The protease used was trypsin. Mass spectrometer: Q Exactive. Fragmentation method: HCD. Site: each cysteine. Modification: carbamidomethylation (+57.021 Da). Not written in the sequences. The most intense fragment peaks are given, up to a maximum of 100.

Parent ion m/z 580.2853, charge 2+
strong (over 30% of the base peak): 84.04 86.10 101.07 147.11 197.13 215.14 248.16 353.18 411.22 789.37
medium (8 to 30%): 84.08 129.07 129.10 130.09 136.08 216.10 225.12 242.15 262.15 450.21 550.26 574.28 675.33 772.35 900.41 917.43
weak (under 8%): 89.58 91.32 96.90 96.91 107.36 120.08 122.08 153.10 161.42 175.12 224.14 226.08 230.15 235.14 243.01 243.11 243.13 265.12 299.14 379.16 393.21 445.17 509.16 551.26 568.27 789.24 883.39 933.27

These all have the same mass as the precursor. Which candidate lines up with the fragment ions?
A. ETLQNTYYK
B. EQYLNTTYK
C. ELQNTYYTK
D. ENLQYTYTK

ELQNTYYTK, choice C. For the b and y ions, the match counts are 2 for A, 2 for B, 8 for C and 4 for D.

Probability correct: 99%
Labelled peaks: immonium E-H2O at 84.04; immonium K-NH3 at 84.08; immonium L/I at 86.10; immonium Q at 101.07; y1-H2O at 129.10; y1-NH3 at 130.09; immonium Y at 136.08; y1 at 147.11; a2 at 215.14; int. NT at 216.10; b2-H2O at 225.12; y2-H2O at 230.15; int. LQ at 242.15; int. QN at 243.11; b2 at 243.13; y2 at 248.16; int. TY at 265.12; b3-H2O at 353.18; int. NTY at 379.16; y3-H2O at 393.21; y3 at 411.22; y7-H2O^2+ at 450.21; b5-H2O at 568.27; y4 at 574.28; y5 at 675.33; y6-NH3 at 772.35; y6 at 789.37; y7-NH3 at 900.41; y7 at 917.43